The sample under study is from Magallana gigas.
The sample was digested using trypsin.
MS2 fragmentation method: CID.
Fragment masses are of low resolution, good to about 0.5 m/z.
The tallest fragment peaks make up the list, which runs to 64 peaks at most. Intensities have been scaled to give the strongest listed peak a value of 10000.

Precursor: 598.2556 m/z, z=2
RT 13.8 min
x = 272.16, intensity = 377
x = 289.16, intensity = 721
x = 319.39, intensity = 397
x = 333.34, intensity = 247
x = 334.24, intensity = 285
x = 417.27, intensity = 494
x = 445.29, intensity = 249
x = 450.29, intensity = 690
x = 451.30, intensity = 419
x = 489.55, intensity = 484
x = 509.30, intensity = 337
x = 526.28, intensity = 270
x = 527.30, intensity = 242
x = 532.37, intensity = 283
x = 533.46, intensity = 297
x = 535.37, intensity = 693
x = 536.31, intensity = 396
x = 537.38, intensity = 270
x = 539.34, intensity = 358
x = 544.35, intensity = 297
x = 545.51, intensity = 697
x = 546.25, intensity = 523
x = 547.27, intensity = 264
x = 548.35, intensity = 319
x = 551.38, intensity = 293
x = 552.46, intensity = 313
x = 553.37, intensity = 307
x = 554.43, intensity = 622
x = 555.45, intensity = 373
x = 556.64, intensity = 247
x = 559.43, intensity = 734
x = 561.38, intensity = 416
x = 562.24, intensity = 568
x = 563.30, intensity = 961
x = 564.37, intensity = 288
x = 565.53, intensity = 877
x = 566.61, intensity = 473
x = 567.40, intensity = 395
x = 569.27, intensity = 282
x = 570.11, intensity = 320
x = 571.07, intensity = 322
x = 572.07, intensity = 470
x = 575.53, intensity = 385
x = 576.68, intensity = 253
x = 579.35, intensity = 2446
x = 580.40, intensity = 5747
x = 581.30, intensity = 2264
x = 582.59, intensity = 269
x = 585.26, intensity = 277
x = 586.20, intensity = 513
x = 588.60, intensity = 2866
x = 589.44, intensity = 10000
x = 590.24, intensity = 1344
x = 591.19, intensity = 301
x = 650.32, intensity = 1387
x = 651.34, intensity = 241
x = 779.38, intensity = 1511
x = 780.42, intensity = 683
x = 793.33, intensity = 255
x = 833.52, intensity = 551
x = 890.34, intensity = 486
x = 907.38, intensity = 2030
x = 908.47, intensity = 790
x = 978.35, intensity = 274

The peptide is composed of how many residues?
Number of residues: 10.

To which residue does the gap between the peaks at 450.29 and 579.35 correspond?
The peaks are 129.06 apart, matching glutamate (E) with residue mass 129.04.

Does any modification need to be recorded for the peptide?
Yes, specifically carbamidomethylation on C1.

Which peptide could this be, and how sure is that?
C[+57.0215]QQEAEMTAK, 99%

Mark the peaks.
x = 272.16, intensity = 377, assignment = b2-NH3
x = 289.16, intensity = 721, assignment = b2
x = 319.39, intensity = 397, assignment = y3
x = 333.34, intensity = 247, assignment = ?
x = 334.24, intensity = 285, assignment = ?
x = 417.27, intensity = 494, assignment = b3
x = 445.29, intensity = 249, assignment = ?
x = 450.29, intensity = 690, assignment = y4
x = 451.30, intensity = 419, assignment = ?
x = 489.55, intensity = 484, assignment = ?
x = 509.30, intensity = 337, assignment = ?
x = 526.28, intensity = 270, assignment = ?
x = 527.30, intensity = 242, assignment = ?
x = 532.37, intensity = 283, assignment = ?
x = 533.46, intensity = 297, assignment = ?
x = 535.37, intensity = 693, assignment = ?
x = 536.31, intensity = 396, assignment = ?
x = 537.38, intensity = 270, assignment = ?
x = 539.34, intensity = 358, assignment = ?
x = 544.35, intensity = 297, assignment = ?
x = 545.51, intensity = 697, assignment = ?
x = 546.25, intensity = 523, assignment = b4
x = 547.27, intensity = 264, assignment = ?
x = 548.35, intensity = 319, assignment = ?
x = 551.38, intensity = 293, assignment = ?
x = 552.46, intensity = 313, assignment = ?
x = 553.37, intensity = 307, assignment = ?
x = 554.43, intensity = 622, assignment = ?
x = 555.45, intensity = 373, assignment = ?
x = 556.64, intensity = 247, assignment = ?
x = 559.43, intensity = 734, assignment = ?
x = 561.38, intensity = 416, assignment = y5-H2O
x = 562.24, intensity = 568, assignment = ?
x = 563.30, intensity = 961, assignment = ?
x = 564.37, intensity = 288, assignment = ?
x = 565.53, intensity = 877, assignment = ?
x = 566.61, intensity = 473, assignment = ?
x = 567.40, intensity = 395, assignment = ?
x = 569.27, intensity = 282, assignment = ?
x = 570.11, intensity = 320, assignment = ?
x = 571.07, intensity = 322, assignment = ?
x = 572.07, intensity = 470, assignment = ?
x = 575.53, intensity = 385, assignment = ?
x = 576.68, intensity = 253, assignment = ?
x = 579.35, intensity = 2446, assignment = y5
x = 580.40, intensity = 5747, assignment = ?
x = 581.30, intensity = 2264, assignment = ?
x = 582.59, intensity = 269, assignment = ?
x = 585.26, intensity = 277, assignment = ?
x = 586.20, intensity = 513, assignment = ?
x = 588.60, intensity = 2866, assignment = ?
x = 589.44, intensity = 10000, assignment = p-H2O 2+
x = 590.24, intensity = 1344, assignment = ?
x = 591.19, intensity = 301, assignment = ?
x = 650.32, intensity = 1387, assignment = y6
x = 651.34, intensity = 241, assignment = y6 isotope
x = 779.38, intensity = 1511, assignment = y7
x = 780.42, intensity = 683, assignment = y7 isotope
x = 793.33, intensity = 255, assignment = ?
x = 833.52, intensity = 551, assignment = ?
x = 890.34, intensity = 486, assignment = ?
x = 907.38, intensity = 2030, assignment = y8
x = 908.47, intensity = 790, assignment = y8 isotope
x = 978.35, intensity = 274, assignment = b8